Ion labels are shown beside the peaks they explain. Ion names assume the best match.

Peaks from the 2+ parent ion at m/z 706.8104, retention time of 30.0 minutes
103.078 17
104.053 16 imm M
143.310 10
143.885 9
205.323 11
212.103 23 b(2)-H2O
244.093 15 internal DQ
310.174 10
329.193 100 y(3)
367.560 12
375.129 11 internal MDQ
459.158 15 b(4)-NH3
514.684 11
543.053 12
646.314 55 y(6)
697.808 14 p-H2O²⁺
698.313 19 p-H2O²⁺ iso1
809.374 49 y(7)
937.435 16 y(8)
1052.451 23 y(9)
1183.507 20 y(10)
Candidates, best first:
* QTMDQYSTEPGR (0.99)
Molecular formula: C57H89N17O23S
Monoisotopic mass: 1411.6038 Da
Intensity explained: 80%
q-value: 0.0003
Species: Homo sapiens
Order not fixed by the main ion series: Q1-T2, S7-E9, P10-R12

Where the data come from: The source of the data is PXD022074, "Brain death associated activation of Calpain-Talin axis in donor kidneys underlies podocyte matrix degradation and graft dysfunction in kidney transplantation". Sample source (organism): Homo sapiens. Experimental condition: run type: fraction series; material: kidney cortex biopsy, pooled; fraction: gel slice 09. The proteins had been digested by trypsin. Spectrometer: Q Exactive HF.